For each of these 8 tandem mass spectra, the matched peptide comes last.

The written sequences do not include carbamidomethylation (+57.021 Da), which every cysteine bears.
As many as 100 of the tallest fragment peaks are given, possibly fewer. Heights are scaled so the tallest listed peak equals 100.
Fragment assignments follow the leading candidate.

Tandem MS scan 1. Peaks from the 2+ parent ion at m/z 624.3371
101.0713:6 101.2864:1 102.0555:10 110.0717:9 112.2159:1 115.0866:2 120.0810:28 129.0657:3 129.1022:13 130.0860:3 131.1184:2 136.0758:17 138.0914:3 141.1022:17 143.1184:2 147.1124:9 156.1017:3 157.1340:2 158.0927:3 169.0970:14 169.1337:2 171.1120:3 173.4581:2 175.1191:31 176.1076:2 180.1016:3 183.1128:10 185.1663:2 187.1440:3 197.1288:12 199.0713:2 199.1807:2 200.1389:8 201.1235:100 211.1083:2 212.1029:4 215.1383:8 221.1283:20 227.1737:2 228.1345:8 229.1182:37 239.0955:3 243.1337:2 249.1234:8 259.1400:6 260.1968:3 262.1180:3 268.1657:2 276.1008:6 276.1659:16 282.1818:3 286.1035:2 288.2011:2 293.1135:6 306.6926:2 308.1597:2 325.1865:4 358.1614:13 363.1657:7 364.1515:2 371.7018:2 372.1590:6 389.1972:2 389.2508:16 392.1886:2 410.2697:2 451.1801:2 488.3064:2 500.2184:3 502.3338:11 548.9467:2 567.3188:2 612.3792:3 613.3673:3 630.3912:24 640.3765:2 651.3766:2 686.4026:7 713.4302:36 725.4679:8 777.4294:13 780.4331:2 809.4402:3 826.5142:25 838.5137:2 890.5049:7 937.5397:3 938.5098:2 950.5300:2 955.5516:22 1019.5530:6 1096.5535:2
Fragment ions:
y1	175.1191
y2	276.1659
y3	389.2508
y4	502.3338
y5	630.3912
y6	777.4294
y7	890.5049
y8	1019.5530
b2	229.1182
b3	358.1614
y1-NH3	158.0927
y2-NH3	259.1400
y5-H2O	612.3792
y5-NH3	613.3673
y5-H2O^2+	306.6926
y6-CH4SO	713.4302
y7-CH4SO	826.5142
y8-CH4SO	955.5516
b2-H2O	211.1083
a2	201.1235
LT-CO internal	187.1440
LT-H2O internal	197.1288
IL-CO internal	199.1807
LT internal	215.1383
IL internal	227.1737
LE internal	243.1337
M(ox)Q internal	276.1008
immonium Q	101.0713
immonium E	102.0555
Ranked matches:
1) DLEIM(ox)QILTR, almost certain
Bond coverage: 8 of 9
Neutral mass: 1246.660 Da

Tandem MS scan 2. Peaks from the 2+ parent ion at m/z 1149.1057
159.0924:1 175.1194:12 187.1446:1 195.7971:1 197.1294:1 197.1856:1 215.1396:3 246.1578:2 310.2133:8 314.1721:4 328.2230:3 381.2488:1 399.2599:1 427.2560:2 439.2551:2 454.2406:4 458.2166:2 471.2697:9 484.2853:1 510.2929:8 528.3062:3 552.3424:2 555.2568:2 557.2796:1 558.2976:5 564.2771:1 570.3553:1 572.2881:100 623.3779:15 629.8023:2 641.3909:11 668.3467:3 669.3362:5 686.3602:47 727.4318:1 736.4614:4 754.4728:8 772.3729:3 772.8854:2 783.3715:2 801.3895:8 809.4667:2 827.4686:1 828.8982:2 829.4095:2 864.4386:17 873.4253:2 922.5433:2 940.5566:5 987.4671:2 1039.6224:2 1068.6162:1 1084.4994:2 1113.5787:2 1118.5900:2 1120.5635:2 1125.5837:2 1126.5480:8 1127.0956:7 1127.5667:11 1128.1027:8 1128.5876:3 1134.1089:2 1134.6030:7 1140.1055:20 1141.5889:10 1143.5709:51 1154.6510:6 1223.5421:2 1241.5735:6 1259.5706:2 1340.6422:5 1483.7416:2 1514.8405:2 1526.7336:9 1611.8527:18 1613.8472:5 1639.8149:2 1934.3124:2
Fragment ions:
y1	175.1194
y2	246.1578
y4	471.2697
y5	558.2976
y6	686.3602
y7	801.3895
y9	1143.5709
y9^2+	572.2881
y10^2+	629.8023
y12^2+	772.3729
y14^2+	864.4386
b2	215.1396
b3	328.2230
b5	570.3553
b6	641.3909
b7	754.4728
b8	940.5566
b9	1039.6224
b10	1154.6510
b13	1611.8527
y4-NH3	454.2406
y6-H2O	668.3467
y6-NH3	669.3362
y7-H2O	783.3715
y9-NH3	1126.5480
y10-NH3	1241.5735
y11-NH3	1340.6422
y13-NH3	1639.8149
b2-H2O	197.1294
b3-H2O	310.2133
b5-H2O	552.3424
b6-H2O	623.3779
b7-H2O	736.4614
b8-H2O	922.5433
a2	187.1446
prec-H2O^2+	1140.1055
LEA internal	314.1721
ILEA internal	427.2560
DWR internal	458.2166
immonium W	159.0924
Ranked matches:
1) LTILEALWVDWRDQSPQAR, almost certain
Bond coverage: 14 of 18
Neutral mass: 2296.197 Da

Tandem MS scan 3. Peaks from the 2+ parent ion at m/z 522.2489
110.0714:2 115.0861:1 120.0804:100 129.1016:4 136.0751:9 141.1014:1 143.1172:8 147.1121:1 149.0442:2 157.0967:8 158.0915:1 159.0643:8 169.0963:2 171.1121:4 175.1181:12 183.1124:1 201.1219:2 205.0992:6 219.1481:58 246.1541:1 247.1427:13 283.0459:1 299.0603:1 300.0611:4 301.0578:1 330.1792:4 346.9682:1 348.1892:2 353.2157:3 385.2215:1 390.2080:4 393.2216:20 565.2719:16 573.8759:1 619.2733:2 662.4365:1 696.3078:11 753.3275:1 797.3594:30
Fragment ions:
y1	175.1181
y2	246.1541
y3	393.2216
y5	565.2719
y6	696.3078
y7	797.3594
b2	247.1427
b3	348.1892
y1-NH3	158.0915
b3-H2O	330.1792
a2	219.1481
VT-H2O internal	183.1124
VT internal	201.1219
immonium F	120.0804
Ranked matches:
1) FVTMGN(deam)FAR, almost certain
Bond coverage: 6 of 8
Neutral mass: 1042.483 Da

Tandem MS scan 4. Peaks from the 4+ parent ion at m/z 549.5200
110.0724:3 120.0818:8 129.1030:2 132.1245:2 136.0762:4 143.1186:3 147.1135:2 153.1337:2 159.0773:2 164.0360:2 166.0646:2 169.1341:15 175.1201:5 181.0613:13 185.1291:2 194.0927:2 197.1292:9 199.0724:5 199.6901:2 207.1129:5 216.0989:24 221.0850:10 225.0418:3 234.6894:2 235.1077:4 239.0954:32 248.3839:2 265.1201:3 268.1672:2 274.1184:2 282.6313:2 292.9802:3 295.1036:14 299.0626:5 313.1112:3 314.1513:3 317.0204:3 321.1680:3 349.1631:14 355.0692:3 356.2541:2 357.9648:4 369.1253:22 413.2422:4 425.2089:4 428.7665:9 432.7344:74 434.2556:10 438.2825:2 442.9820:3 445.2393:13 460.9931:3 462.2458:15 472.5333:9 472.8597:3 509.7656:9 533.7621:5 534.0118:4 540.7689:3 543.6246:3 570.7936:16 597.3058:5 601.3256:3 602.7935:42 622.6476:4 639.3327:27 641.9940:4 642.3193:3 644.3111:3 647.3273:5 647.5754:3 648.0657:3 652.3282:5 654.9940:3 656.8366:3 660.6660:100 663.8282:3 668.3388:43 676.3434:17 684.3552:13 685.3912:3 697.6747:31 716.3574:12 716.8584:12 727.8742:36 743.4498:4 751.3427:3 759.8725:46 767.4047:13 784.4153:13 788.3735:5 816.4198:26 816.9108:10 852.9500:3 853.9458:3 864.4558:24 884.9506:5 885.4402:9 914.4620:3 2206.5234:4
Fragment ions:
y1	175.1201
y7^2+	445.2393
y8^2+	509.7656
y10^2+	602.7935
y11^2+	652.3282
y13^2+	716.3574
y14^2+	759.8725
y15^2+	816.4198
y16^2+	884.9506
y17^3+	622.6476
y19^3+	660.6660
b2	216.0989
b6^2+	282.6313
y7-CH4SO^2+	413.2422
y10-CH4SO^2+	570.7936
y13-CH4SO^2+	684.3552
y14-CH4SO^2+	727.8742
y15-CH4SO^2+	784.4153
y16-CH4SO^2+	852.9500
b2-NH3	199.0724
b6-NH3^2+	274.1184
GGPH internal	349.1631
immonium H	110.0724
y13^2+ M+1	716.8584
Ranked matches:
1) SQGGPHLSGAVGEEIRPSM(ox)NR, highly likely
Bond coverage: 11 of 20
Neutral mass: 2194.051 Da

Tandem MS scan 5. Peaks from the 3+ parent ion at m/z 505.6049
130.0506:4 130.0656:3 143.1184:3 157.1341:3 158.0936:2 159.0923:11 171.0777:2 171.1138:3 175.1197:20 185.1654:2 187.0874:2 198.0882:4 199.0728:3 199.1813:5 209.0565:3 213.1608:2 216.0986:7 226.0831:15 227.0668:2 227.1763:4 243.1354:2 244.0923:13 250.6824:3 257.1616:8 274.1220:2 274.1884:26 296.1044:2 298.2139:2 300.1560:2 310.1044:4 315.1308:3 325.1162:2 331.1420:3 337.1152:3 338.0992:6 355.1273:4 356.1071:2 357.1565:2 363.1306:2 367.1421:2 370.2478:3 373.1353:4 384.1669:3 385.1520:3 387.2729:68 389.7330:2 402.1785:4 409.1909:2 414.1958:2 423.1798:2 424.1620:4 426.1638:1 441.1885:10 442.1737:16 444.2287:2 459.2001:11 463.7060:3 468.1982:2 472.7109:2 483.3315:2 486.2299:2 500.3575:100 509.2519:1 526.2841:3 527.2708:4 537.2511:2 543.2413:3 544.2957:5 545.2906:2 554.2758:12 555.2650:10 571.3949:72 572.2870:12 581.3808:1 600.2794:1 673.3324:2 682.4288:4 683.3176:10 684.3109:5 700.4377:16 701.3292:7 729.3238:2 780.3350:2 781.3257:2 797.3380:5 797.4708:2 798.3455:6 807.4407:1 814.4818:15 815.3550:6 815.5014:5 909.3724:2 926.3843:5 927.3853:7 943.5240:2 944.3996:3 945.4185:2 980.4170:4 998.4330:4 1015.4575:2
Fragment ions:
y1	175.1197
y2	274.1884
y3	387.2729
y4	500.3575
y4^2+	250.6824
y5	571.3949
y6	700.4377
y7	814.4818
y8	943.5240
b2	216.0986
b3	402.1785
b4	459.2001
b5	572.2870
b6	701.3292
b9	1015.4575
y1-NH3	158.0936
y2-NH3	257.1616
y3-NH3	370.2478
y4-NH3	483.3315
y6-H2O	682.4288
b2-H2O	198.0882
b2-NH3	199.0728
b3-H2O	384.1669
b3-NH3	385.1520
b4-H2O	441.1885
b4-NH3	442.1737
b5-H2O	554.2758
b6-H2O	683.3176
b7-NH3	798.3455
b8-NH3	927.3853
b9-NH3	998.4330
a6	673.3324
GL-CO internal	143.1184
GL internal	171.1138
IV-CO internal	185.1654
LI-CO internal	199.1813
IV internal	213.1608
EN-H2O internal	226.0831
LI internal	227.1763
LE internal	243.1354
EN internal	244.0923
SW internal	274.1220
ALI internal	298.2139
GLE internal	300.1560
NEA internal	315.1308
SWG internal	331.1420
ENE-H2O internal	355.1273
ENE internal	373.1353
SWGL internal	444.2287
immonium W	159.0923
Ranked matches:
1) QSWGLENEALIVR, almost certain
Bond coverage: 11 of 12
Neutral mass: 1513.793 Da

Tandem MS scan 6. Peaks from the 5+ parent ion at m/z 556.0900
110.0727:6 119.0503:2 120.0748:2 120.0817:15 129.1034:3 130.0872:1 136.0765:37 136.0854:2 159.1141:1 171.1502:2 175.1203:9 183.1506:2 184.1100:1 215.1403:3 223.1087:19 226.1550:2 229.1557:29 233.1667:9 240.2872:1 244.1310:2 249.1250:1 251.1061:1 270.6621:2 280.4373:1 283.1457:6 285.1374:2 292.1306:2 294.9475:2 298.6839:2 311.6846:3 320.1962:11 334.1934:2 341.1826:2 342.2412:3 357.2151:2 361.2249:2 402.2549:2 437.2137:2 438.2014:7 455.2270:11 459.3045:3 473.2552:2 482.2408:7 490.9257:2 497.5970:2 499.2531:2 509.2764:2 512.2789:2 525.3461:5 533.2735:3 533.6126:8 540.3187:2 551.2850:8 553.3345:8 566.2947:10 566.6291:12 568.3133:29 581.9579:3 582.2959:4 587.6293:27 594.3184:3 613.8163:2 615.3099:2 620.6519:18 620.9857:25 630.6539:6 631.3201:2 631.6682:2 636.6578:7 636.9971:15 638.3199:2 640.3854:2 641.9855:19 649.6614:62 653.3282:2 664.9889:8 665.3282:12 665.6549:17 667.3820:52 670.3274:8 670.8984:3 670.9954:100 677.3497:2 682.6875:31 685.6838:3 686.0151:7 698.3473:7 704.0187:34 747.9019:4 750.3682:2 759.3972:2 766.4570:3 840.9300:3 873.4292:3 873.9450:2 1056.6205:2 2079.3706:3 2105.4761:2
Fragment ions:
y1	175.1203
y12^3+	533.2735
y13^3+	587.6293
y14^3+	641.9855
y15^3+	670.9954
y16^3+	704.0187
b4	455.2270
b5	568.3133
b6	667.3820
b6^2+	334.1934
b7	766.4570
y10-NH3^2+	653.3282
b4-H2O	437.2137
b4-NH3	438.2014
b5-NH3	551.2850
a2	184.1100
a5	540.3187
SY-CO internal	223.1087
PK internal	226.1550
KD internal	244.1310
SY internal	251.1061
FH internal	285.1374
YQ internal	292.1306
PKD internal	341.1826
KDL internal	357.2151
PKDLV internal	553.3345
immonium H	110.0727
immonium F	120.0817
immonium Y	136.0765
Ranked matches:
1) NPKDLVVSYYQFHRSLRTM(ox)SYR, highly likely
Bond coverage: 8 of 21
Neutral mass: 2775.414 Da

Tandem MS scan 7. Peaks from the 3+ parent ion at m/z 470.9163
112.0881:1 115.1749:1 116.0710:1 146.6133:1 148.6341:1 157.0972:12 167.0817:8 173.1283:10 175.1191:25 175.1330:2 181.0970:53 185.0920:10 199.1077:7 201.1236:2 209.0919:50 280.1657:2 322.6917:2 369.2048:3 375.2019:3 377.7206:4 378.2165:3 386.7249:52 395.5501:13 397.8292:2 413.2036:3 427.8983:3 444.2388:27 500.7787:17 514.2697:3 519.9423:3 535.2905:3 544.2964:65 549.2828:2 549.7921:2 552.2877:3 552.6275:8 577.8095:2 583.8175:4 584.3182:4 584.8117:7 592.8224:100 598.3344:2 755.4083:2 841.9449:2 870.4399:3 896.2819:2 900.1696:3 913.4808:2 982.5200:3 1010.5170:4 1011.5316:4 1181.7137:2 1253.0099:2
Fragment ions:
y1	175.1191
y3	375.2019
y5^2+	322.6917
y6^2+	386.7249
y7^2+	444.2388
y8^2+	500.7787
y9^2+	544.2964
y10^2+	592.8224
y10^3+	395.5501
y11^3+	427.8983
y4-NH3	514.2697
y6-H2O^2+	377.7206
y7-NH3	870.4399
y9-H2O^2+	535.2905
y10-H2O^2+	583.8175
b2-H2O	209.0919
a2	199.1077
PS-CO internal	157.0972
PS-H2O internal	167.0817
SL-CO internal	173.1283
PS internal	185.0920
SL internal	201.1236
PSLD internal	413.2036
immonium R-NH3	112.0881
y10-H2O^2+ M+1	584.3182
Ranked matches:
1) EPPSLDQLRAER, almost certain
Bond coverage: 9 of 11
Neutral mass: 1409.727 Da

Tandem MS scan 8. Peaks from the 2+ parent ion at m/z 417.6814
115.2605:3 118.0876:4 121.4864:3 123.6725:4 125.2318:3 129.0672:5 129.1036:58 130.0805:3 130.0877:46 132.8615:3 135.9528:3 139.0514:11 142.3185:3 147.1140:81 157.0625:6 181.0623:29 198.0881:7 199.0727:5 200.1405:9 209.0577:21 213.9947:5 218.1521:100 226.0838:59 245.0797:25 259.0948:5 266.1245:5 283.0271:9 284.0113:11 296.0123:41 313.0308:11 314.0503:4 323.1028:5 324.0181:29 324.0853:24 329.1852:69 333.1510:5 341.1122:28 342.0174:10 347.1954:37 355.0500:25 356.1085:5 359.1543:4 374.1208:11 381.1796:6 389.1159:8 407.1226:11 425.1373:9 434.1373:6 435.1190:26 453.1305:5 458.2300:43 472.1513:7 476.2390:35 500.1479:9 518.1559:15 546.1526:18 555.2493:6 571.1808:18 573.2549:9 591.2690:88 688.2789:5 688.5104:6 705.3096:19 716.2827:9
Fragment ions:
y1	147.1140
y2	218.1521
y3	347.1954
y4	476.2390
y5	591.2690
y6	705.3096
y1-H2O	129.1036
y1-NH3	130.0877
y2-H2O	200.1405
y3-H2O	329.1852
y4-H2O	458.2300
y5-H2O	573.2549
y6-NH3	688.2789
b2-H2O	226.0838
b3-H2O	341.1122
DE internal	245.0797
EE internal	259.0948
DEE internal	374.1208
Ranked matches:
1) ENDEEAK, almost certain
Bond coverage: 6 of 6
Neutral mass: 833.348 Da

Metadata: Sampled organism(s): Homo sapiens. The sample was digested using trypsin. Dissociation method: HCD.